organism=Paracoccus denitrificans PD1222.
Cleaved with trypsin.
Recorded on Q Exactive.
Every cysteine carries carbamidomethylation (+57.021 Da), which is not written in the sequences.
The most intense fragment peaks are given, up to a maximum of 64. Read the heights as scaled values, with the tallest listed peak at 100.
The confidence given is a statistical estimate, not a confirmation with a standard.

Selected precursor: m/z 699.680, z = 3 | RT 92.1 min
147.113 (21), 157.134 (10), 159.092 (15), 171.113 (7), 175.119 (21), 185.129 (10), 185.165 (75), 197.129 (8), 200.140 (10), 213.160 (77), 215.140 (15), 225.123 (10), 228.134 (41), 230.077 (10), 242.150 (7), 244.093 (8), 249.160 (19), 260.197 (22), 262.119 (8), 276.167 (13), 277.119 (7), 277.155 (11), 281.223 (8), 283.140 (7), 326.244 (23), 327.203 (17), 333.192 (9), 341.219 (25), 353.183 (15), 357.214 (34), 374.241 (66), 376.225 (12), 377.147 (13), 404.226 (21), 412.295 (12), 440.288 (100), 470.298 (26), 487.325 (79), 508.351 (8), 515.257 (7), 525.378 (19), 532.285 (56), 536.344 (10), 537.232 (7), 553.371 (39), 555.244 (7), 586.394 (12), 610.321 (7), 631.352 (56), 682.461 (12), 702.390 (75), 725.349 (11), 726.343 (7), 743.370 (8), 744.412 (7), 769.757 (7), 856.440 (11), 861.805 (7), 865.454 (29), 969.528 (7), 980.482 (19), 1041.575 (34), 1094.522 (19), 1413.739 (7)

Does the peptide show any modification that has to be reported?
Modifications to report: none.

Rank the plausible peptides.
  ELQDSLGLFNDYAVQQTR, secure

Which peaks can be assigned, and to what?
y1+ (175.12) | a2+ (215.14) | b2-H2O+ (225.12) | y2+ (276.17) | b3-H2O+ (353.18) | int. FND (377.15) | y3+ (404.23) | y4-NH3+ (515.26) | y4+ (532.29) | b5-H2O+ (555.24) | y5+ (631.35) | y6+ (702.39) | b7-H2O+ (725.35) | b8+ (856.44) | y7+ (865.45) | y8+ (980.48) | y9+ (1094.52)

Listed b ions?
b8.

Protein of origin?
CHAD domain containing protein (Pden_0072, A1AY45), residues 423 to 440.

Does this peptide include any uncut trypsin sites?
Zero.

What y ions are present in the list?
y1, y2, y3, y4, y5, y6, y7, y8 and y9.